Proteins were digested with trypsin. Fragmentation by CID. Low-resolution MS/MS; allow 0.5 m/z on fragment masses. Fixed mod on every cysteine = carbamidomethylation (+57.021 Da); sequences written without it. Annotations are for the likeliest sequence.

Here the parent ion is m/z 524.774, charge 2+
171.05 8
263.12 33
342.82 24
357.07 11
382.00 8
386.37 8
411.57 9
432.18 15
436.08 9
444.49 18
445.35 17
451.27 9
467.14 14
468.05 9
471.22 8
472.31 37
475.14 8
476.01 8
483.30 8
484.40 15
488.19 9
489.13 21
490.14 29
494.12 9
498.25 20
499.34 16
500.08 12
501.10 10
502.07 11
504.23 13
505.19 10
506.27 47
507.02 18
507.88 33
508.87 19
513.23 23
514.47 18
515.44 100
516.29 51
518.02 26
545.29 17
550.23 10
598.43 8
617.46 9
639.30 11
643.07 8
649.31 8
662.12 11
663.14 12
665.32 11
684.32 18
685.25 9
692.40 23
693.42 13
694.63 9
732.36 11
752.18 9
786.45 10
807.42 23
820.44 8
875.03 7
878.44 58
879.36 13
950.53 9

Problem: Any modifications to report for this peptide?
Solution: No modifications to list.

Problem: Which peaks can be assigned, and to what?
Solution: 432.18 is y4; 545.29 is y5; 692.40 is y6; 807.42 is y7; 878.44 is y8; 475.14 is y9++; 171.05 is b2; 357.07 is b4; 504.23 is b5; 617.46 is b6; 732.36 is b7; 515.44 is prec-H2O++; 693.42 is y6 13C; 879.36 is y8 13C

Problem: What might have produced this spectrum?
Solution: {"VAADFLDAAR": 0.99}

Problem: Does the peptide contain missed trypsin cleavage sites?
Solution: None were missed.

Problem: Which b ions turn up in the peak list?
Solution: b2, b4, b5, b6 and b7.

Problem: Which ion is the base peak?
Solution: m/z 515.44 corresponds to prec-H2O++, i.e. the whole peptide after loss of water.

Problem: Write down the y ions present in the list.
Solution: y4, y5, y6, y7, y8 and y9.